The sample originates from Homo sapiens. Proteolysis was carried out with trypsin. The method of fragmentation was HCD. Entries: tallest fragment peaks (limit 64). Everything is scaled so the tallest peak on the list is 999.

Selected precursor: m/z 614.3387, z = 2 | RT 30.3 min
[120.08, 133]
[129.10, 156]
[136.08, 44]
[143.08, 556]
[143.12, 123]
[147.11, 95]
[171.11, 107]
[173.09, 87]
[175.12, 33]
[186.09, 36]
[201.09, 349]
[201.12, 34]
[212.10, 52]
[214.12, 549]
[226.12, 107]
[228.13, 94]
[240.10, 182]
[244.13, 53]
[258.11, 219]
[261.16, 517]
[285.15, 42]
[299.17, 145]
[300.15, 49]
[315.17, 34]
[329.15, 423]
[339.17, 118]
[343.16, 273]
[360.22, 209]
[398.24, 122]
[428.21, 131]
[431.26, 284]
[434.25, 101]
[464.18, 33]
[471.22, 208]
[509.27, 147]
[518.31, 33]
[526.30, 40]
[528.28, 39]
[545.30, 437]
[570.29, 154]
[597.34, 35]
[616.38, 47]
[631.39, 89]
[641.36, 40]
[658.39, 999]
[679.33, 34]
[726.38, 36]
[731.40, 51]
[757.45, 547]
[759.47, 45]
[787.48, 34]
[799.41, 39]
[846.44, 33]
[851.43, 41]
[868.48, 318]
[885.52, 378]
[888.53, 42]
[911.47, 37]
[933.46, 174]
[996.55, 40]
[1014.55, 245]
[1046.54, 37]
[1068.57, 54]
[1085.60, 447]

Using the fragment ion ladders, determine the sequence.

A neutral mass of 1226.663 Da follows from the precursor at m/z 614.3387 with charge 2+.

Here is the y series, read from the C-terminus and starting from water plus a proton (19.018):
y1 147.11: +128.09 = K
y2 261.16: +114.05 = N
y3 360.22: +99.06 = V
y4 431.26: +71.04 = A
y5 545.30: +114.04 = N
y6 658.39: +113.09 = L/I
y7 757.45: +99.06 = V
y8 885.52: +128.07 = Q
y9 1014.55: +129.03 = E
y10 1085.60: +71.05 = A
Subtract the last y ion from the whole peptide (MH+): 142.07 = a mass that would fit A + A

b series (read from the N-terminus; start 1.007, a proton):
b 143.08: +142.07 = a mass that would fit A + A
b 214.12: +71.04 = A
b 343.16: +129.04 = E
b 471.22: +128.06 = Q
b 570.29: +99.07 = V

Together the steps give {142.07}AEQVLNAVNK, with each open stretch written as its mass. Each L may be isoleucine.

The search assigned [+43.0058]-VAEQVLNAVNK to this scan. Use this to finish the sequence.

142.07 Da is [+43.0058]-V, whose residues add up to 142.074.
Peptide mass: 1226.662 Da (calculated).

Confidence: very high, 99%
Fragment annotation: 129.10 is y1-H2O; 143.08 is b1; 143.12 is internal-AV-CO; 147.11 is y1; 171.11 is internal-AV; 173.09 is internal-AE-CO; 186.09 is internal-NA; 201.09 is internal-AE; 214.12 is b2; 228.13 is internal-QV; 240.10 is internal-EQ-H2O; 244.13 is y2-NH3; 258.11 is internal-EQ; 261.16 is y2; 285.15 is internal-NAV; 299.17 is internal-LNA; 315.17 is a3; 329.15 is internal-AEQ; 343.16 is b3; 360.22 is y3; 398.24 is internal-VLNA; 428.21 is internal-AEQV; 431.26 is y4; 471.22 is b4; 528.28 is y5-NH3; 545.30 is y5; 570.29 is b5; 641.36 is y6-NH3; 658.39 is y6; 757.45 is y7; 851.43 is b8-NH3; 868.48 is y8-NH3; 885.52 is y8; 996.55 is y9-H2O; 1014.55 is y9; 1068.57 is y10-NH3; 1085.60 is y10